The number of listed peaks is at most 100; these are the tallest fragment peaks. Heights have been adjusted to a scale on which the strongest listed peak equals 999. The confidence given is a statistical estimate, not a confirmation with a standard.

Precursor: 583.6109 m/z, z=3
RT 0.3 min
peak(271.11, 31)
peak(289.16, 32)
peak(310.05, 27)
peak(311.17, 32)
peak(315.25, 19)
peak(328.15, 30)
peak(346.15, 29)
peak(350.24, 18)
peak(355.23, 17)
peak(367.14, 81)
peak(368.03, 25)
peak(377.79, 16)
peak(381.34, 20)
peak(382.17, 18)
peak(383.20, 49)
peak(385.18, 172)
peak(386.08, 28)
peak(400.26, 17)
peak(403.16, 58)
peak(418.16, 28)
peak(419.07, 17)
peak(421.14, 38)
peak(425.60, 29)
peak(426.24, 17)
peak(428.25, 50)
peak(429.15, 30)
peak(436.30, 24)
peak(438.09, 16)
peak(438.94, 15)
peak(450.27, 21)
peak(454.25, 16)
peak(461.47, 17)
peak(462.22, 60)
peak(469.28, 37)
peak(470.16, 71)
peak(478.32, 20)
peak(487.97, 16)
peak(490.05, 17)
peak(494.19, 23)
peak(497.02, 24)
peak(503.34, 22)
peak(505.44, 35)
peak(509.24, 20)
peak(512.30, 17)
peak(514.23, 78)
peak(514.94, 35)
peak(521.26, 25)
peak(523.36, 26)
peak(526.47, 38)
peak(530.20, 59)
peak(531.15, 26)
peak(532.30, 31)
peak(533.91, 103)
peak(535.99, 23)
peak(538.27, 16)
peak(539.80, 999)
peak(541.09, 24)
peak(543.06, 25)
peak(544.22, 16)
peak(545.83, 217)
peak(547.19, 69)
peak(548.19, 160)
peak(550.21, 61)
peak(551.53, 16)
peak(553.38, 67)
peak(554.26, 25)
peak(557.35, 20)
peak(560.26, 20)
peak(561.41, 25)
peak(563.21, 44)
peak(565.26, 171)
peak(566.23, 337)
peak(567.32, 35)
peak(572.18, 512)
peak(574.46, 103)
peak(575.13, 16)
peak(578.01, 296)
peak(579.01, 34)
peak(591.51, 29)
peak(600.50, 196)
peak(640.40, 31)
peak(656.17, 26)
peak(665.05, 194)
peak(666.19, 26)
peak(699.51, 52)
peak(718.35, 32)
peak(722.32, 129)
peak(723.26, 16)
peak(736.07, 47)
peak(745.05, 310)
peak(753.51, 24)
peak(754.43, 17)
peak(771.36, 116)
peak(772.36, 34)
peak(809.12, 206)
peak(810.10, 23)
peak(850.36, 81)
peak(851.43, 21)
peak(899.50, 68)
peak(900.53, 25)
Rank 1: ASRNPNMKKGDEC[Carbamidomethyl]KN, 99%
Modified residues: carbamidomethylation on C13
Molecular formula: C68H117N25O25S2
Calculated mass: 1747.8094 Da
Precursor error: +0.8 ppm
Bonds covered: 8 of 14
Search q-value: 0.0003
From protein: Carboxypeptidase M (CPM, P14384)
Location: 230-244
Species: Homo sapiens
Fragment annotation:
ion	m/z
b_14+++	539.80
b_13++	745.05
prec-H2O+++	578.01
b_14++	809.12
b_11++	600.50
b_12++	665.05
y_6	722.32
b_7	771.36
b_10-H2O++ or b_14-H2O+++	533.91
y_7	850.36
b_8	899.50
y_4	550.21
y_3	421.14
b_7 isotope	772.36
b_6	640.40
b_8 isotope	900.53
y_7 isotope	851.43
y_6 isotope	723.26

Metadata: Sample origin: Homo sapiens. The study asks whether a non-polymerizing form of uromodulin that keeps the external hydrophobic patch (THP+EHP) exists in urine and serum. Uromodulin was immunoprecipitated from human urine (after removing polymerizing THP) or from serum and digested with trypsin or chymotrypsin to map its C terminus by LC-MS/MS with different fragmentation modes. Sample details: method: Orbitrap Fusion Lumos, chymotrypsin digest, CID. The enzyme used for digestion was chymotrypsin. MS/MS fragmentation: CID. Fragments were measured at unit resolution, so match them within 0.5 m/z.